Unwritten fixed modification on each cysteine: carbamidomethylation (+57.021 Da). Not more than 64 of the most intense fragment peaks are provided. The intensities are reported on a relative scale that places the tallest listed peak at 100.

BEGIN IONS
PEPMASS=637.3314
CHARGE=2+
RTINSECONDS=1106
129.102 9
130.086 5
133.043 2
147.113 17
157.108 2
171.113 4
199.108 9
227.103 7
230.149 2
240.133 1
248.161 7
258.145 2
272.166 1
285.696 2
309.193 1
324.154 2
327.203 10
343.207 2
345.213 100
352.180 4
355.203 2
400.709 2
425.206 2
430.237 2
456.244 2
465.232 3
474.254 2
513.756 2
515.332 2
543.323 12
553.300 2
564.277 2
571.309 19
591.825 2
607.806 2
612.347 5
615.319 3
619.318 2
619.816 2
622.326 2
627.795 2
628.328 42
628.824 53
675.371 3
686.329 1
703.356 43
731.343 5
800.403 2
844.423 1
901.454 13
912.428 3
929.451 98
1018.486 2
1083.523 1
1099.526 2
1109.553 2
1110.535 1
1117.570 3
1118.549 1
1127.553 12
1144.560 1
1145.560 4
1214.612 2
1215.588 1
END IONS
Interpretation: RVSSLCPEPTK 0.99
Theoretical neutral mass: 1272.6496 Da
Mass error: -1.1 ppm
Bonds covered: 10 of 10
Measured neutral mass: 1272.648 Da
Residues whose order the peaks leave open: none
Explained peaks: y3 345.21 | b8 929.45 | p-NH3++ 628.82 | b6 703.36 | p-H2O++ 628.33 | y5 571.31 | y1 147.11 | a8 901.45 | b10 1127.55 | b5 543.32 | y3-H2O 327.20 | y1-H2O 129.10 | PT internal 199.11 | y2 248.16 | PE internal 227.10 | y1-NH3 130.09 | y6 731.34 | b6++ 352.18 | PT-CO internal 171.11 | y10 1117.57 | b8++ 465.23 | b8-NH3 912.43 | b7++ 400.71 | y5-H2O 553.30 | b10++ 564.28 | y2-H2O 230.15 | b9++ 513.76 | C(cam) immonium 133.04 | b7 800.40 | b10-H2O 1109.55 | y9 1018.49 | y4 474.25 | b4 430.24 | y4-H2O 456.24 | PEPT internal 425.21 | b3 343.21 | PEP internal 324.15 | a5 515.33 | b6-NH3 686.33 | b10-NH3 1110.54 | b5++ 272.17 | y7 844.42

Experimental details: Sample conditions: run type: standard. Fragmentation technique: HCD. These are synthetic peptides, not a digest.